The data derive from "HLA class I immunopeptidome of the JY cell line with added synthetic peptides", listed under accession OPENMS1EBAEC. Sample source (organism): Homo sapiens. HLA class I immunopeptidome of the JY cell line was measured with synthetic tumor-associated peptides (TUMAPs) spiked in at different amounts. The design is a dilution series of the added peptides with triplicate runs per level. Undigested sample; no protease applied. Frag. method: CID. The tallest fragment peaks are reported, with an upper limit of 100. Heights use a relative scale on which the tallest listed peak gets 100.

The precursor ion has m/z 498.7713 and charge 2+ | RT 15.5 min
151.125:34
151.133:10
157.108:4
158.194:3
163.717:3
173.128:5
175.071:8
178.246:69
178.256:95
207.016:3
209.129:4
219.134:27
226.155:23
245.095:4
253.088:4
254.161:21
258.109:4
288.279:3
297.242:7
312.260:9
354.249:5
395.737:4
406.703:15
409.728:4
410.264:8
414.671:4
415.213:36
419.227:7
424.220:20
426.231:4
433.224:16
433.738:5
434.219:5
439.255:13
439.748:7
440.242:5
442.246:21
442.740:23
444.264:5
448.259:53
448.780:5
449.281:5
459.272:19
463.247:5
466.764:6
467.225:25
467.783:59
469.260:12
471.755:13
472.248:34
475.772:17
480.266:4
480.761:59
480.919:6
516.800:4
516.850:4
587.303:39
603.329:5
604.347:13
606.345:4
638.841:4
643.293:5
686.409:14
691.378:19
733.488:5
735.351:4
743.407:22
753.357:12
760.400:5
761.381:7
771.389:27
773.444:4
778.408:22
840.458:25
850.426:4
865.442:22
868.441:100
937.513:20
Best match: KPKSYSSSL - 99%
Monoisotopic mass: 995.5288 Da
Precursor error: -0.7 ppm
Share of listed intensity explained: 25%
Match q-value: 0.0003
Order not shown by the fragments: S4-Y5
Peaks accounted for:
- 868.441: y(8)
- 771.389: y(7)
- 219.134: y(2)
- 226.155: b(2)
- 778.408: b(7)
- 865.442: b(8)
- 424.220: b(8)-H2O²⁺
- 691.378: b(6)
- 433.224: b(8)²⁺
- 604.347: b(5)
- 761.381: b(7)-NH3
- 354.249: b(3)
- 643.293: y(6)
- 760.400: b(7)-H2O
- 209.129: b(2)-NH3
- 850.426: y(8)-H2O